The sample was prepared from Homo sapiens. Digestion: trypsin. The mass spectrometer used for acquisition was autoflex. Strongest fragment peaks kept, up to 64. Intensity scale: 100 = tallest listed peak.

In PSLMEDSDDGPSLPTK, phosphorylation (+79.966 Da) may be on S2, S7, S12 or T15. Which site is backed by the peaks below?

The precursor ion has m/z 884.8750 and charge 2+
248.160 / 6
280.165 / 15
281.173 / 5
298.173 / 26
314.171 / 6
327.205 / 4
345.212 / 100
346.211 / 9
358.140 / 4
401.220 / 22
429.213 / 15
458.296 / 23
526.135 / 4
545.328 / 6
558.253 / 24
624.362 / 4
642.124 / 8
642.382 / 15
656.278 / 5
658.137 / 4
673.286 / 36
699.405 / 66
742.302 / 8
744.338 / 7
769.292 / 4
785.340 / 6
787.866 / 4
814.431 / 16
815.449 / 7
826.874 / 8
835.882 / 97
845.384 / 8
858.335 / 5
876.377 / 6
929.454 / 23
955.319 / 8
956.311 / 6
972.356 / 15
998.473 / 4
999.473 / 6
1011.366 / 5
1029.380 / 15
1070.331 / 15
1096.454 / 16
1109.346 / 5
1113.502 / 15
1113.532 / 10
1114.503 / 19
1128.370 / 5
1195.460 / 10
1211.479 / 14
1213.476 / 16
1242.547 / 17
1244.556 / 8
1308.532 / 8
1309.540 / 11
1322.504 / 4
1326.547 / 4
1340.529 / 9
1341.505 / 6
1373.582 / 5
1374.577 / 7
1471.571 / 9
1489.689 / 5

Localization to S7 is in line with b(3) at 298.173, b(5) at 558.253 and b(6) at 673.286; localization to S2 is not. Supporting ion data: y(7) at 699.405, y(8) at 814.431 and y(9) at 929.454. Fit: S7, not S12. y(3) at 345.212, y(7) at 699.405 and y(9) at 929.454 can be matched with the modification on S7, but not with it on T15. Result: site S7, PSLMEDS(ph)DDGPSLPTK.

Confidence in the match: 99%
Explained peaks: 248.160: y(2), 280.165: b(3)-H2O, 298.173: b(3), 327.205: y(3)-H2O, 345.212: y(3), 401.220: a(4), 429.213: b(4), 458.296: y(4), 545.328: y(5), 558.253: b(5), 624.362: y(6)-H2O, 642.382: y(6), 673.286: b(6), 699.405: y(7), 742.302: b(7)-H3PO4, 814.431: y(8), 835.882: p-H3PO4++, 929.454: y(9), 955.319: b(8), 972.356: b(9)-H3PO4, 998.473: y(10)-H3PO4, 1029.380: b(10)-H3PO4, 1070.331: b(9), 1096.454: y(10), 1109.346: b(10)-H2O, 1113.502: y(11)-H3PO4, 1114.503: y(11)-H3PO4 13C, 1211.479: y(11), 1213.476: b(12)-H3PO4, 1242.547: y(12)-H3PO4, 1322.504: y(12)-H2O, 1326.547: b(13)-H3PO4, 1340.529: y(12), 1373.582: y(13)-H3PO4, 1374.577: y(13)-H3PO4 13C, 1471.571: y(13)